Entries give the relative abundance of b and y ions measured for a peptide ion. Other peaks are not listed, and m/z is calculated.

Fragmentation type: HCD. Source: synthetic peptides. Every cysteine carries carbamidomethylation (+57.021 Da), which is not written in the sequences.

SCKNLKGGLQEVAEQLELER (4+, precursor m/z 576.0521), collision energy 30
175.119	47	y1
248.070	24	b2
304.162	18	y2
417.246	60	y3
543.793	26	y9²⁺
546.288	100	y4
608.311	66	b11²⁺
657.845	29	b12²⁺
659.372	91	y5
693.364	24	b13²⁺
731.387	17	b6
757.885	12	b14²⁺
787.431	29	y6
878.457	8	b16²⁺
916.473	15	y7
958.514	9	b9
987.511	22	y8
1086.572	7	b10

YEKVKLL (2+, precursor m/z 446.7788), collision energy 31
132.102	60	y1
245.186	30	y2
293.113	45	b2
300.726	9	y5²⁺
365.247	7	y6²⁺
373.281	60	y3
381.231	33	b6²⁺
421.208	15	b3
472.349	24	y4
520.277	56	b4
600.444	100	y5
648.372	13	b5
729.487	56	y6
761.456	26	b6

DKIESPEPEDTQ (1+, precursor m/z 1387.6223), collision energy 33
147.076	3	y1
244.129	8	b2
248.124	3	y2
357.213	7	b3
363.151	3	y3
486.256	12	b4
492.194	2	y4
573.288	14	b5
589.246	100	y5
670.341	5	b6
718.289	3	y6
799.383	33	b7
815.342	45	y7
896.436	1	b8
902.374	17	y8
1025.479	6	b9
1031.416	1	y9
1140.505	11	b10
1144.500	1	y10
1241.553	4	b11
1272.595	2	y11

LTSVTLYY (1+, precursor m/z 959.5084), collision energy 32
182.081	3	y1
215.139	100	b2
302.171	10	b3
345.145	68	y2
401.239	34	b4
502.287	37	b5
615.371	18	b6
778.435	7	b7

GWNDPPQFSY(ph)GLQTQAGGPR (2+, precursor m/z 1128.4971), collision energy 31
244.108	3	b2
272.172	1	y2
329.193	1	y3
386.215	5	y4
457.252	4	y5
473.178	2	b4
585.310	3	y6
686.358	7	y7
795.342	3	b7
814.417	5	y8
843.885	10	y15²⁺
892.412	100	y16²⁺
942.410	4	b8
949.925	1	y17²⁺
984.522	8	y10
1227.552	4	y11
1314.584	10	y12
1461.652	8	y13
1686.764	4	y15

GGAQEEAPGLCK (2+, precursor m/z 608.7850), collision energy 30
115.050	2	b2
147.113	6	y1
186.087	17	b3
307.143	24	y2
314.146	11	b4
443.188	7	b5
477.249	6	y4
516.245	4	y9²⁺
551.763	1	y10²⁺
572.231	3	b6
574.302	100	y5
643.268	5	b7
645.339	39	y6
774.381	35	y7
903.424	50	y8
910.427	2	b10
1031.483	5	y9

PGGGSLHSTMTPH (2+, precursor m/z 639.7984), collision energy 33
155.081	7	b2
156.077	77	y1
212.103	5	b3
253.130	100	y2
269.124	9	b4
354.177	11	y3
356.156	10	b5
397.693	6	b9²⁺
405.682	5	y7²⁺
463.213	3	b10²⁺
469.241	7	b6
485.218	3	y4
513.737	4	b11²⁺
562.264	5	b12²⁺
562.761	11	y11²⁺
586.265	5	y5
591.272	16	y12²⁺
606.299	21	b7
673.297	15	y6
693.331	10	b8
794.379	8	b9
810.356	17	y7
923.440	3	y8
925.420	14	b10
1026.467	26	b11
1124.515	4	y11
1181.537	7	y12